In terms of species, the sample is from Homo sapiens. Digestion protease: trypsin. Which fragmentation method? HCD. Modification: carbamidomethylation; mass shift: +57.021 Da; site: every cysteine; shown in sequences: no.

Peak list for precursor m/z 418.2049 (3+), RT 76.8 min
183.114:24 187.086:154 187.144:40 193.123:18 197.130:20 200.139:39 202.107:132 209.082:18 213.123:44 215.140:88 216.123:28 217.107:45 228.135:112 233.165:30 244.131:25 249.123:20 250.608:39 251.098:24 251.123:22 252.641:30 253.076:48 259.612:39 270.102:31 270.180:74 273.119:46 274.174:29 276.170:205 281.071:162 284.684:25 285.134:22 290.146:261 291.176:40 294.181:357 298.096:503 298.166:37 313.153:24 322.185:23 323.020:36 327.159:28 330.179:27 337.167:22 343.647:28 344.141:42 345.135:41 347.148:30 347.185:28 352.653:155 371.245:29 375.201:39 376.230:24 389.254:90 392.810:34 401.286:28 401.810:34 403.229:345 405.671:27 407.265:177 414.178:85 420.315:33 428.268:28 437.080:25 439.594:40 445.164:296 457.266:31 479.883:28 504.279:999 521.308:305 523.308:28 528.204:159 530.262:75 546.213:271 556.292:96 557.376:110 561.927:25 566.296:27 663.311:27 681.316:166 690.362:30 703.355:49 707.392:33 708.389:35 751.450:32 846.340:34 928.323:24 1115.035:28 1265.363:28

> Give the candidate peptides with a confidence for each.
#1 CHFTWNLFK - 99%

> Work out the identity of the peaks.
200.139 → int(NL-CO)
228.135 → int(NL)
249.123 → int(FT)
252.641 → y4-NH3++
270.102 → a2
276.170 → y2-H2O
285.134 → int(HF)
294.181 → y2
298.096 → b2
375.201 → int(NLF)
389.254 → y3-H2O
407.265 → y3
445.164 → b3
504.279 → y4-NH3
521.308 → y4
528.204 → b4-H2O
546.213 → b4
690.362 → y5-NH3
707.392 → y5
846.340 → b6

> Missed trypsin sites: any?
The peptide contains none.